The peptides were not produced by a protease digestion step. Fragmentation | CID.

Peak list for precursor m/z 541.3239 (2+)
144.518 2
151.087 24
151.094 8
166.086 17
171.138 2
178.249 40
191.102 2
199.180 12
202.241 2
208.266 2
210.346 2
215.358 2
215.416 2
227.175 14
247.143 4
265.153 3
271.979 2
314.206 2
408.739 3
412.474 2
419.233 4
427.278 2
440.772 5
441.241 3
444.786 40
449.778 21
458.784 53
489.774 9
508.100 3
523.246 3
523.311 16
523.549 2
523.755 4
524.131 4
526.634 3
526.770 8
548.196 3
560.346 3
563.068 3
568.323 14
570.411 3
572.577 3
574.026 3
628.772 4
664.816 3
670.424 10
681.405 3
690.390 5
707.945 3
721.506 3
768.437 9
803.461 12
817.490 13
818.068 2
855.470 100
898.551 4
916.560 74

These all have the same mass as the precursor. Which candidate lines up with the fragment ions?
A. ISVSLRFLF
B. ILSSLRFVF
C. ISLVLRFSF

Option B. Matched fragment ions of the b and y series: 3 for A, 12 for B and 5 for C.

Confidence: very strong
Identified fragments:
| m/z | ion |
|---|---|
| 166.086 | y1 |
| 199.180 | a2 |
| 227.175 | b2 |
| 247.143 | y2-H2O |
| 265.153 | y2 |
| 314.206 | b3 |
| 419.233 | y7-H2O 2+ |
| 449.778 | b8-H2O 2+ |
| 458.784 | b8 2+ |
| 568.323 | y4 |
| 670.424 | b6 |
| 681.405 | y5 |
| 768.437 | y6 |
| 817.490 | b7 |
| 855.470 | y7 |
| 898.551 | b8-H2O |
| 916.560 | b8 |